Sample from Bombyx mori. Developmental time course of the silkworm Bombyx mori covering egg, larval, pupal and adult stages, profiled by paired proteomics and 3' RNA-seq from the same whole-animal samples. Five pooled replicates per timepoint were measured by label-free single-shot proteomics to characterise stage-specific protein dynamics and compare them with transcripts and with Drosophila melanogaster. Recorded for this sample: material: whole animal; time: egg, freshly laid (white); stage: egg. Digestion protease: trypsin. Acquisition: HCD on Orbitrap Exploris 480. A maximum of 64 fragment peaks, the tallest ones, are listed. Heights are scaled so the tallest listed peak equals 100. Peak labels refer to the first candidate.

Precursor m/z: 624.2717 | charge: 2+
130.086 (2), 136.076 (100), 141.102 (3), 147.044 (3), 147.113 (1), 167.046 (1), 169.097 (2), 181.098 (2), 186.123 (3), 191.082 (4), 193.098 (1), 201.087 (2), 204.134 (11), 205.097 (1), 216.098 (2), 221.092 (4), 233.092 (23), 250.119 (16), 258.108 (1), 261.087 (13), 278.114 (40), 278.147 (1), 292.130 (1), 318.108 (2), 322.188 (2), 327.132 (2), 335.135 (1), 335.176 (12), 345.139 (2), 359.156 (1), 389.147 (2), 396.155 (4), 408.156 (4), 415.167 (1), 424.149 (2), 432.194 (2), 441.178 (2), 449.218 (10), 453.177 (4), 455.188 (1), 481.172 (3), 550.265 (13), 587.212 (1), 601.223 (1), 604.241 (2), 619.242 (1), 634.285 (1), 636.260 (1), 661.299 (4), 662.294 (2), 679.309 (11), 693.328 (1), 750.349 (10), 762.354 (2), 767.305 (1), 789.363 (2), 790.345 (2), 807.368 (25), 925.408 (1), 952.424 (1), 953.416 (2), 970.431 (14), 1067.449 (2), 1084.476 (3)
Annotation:
136.076 Y immonium
278.114 b2
807.368 y7
250.119 a2
970.431 y8
261.087 b2-NH3
550.265 y4
335.176 y2
679.309 y5
204.134 y1
449.218 y3
750.349 y6
661.299 y5-H2O
221.092 int. YG
186.123 y1-H2O
481.172 b4-NH3
1084.476 y9
790.345 y7-NH3
216.098 int. TN
345.139 int. ETN
432.194 y3-NH3
1067.449 y9-NH3
441.178 b3
201.087 int. AE
327.132 int. ETN-H2O
789.363 y7-H2O
424.149 b3-NH3
292.130 int. YGA
335.135 int. NYG
258.108 int. GAE
359.156 int. GAET
952.424 y8-H2O
193.098 int. YG-CO
Candidates, best first: {"YNYGAETNMK(cam)": "tentative, 55%", "YNYGAETNM(cam)K": "speculative, 15%"}
Same sequence; the site is what is uncertain.
Measured neutral mass: 1246.529 Da